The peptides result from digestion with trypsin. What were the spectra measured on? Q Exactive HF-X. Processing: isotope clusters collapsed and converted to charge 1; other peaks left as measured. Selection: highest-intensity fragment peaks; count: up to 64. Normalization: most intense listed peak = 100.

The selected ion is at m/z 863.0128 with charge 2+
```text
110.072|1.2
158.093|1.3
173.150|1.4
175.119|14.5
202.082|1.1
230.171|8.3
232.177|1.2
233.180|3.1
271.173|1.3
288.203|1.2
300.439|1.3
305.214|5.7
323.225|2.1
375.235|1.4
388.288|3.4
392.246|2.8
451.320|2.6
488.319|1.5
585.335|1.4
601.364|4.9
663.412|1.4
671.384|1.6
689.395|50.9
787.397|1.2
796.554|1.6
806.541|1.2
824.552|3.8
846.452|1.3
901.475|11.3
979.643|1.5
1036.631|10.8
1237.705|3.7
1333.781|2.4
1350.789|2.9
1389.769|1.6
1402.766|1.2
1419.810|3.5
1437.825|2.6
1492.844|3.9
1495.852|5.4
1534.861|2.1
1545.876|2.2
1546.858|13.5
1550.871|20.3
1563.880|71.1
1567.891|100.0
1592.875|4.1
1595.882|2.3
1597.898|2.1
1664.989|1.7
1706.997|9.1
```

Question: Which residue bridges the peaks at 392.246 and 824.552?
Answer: Here the gap is 432.306, a match for lysine (K) with a TMTpro tag with its residue mass of 432.302.

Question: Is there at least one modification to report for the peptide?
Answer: Yes. What should be reported: a TMTpro tag on the N-terminus and a TMTpro tag on K2.

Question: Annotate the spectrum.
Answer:
175.119  y1 +R
288.203  y2 +L
375.235  y3 +S
488.319  y4 +L
689.395  y6 +SN
901.475  y8 +PD
1333.781  y9 +K(+304.21)
392.246  b1 +(+304.21)-S
824.552  b2 +K(+304.21)
1036.631  b4 +PD
1237.705  b6 +SN
1350.789  b7 +L
1437.825  b8 +S
158.093  y1-NH3
585.335  y5-NH3
671.384  y6-H2O
787.397  y7-NH3
806.541  b2-H2O
1419.810  b8-H2O
796.554  a2
305.214  whole tag

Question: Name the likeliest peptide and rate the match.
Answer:
1. (+304.21)-SK(+304.21)PDSNLSLR (almost certain)

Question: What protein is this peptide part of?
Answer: Titin (TTN, Q8WZ42), residues 29319 to 29328.

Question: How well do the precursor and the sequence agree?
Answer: The computed m/z is 863.0112; the error is therefore +1.9 ppm.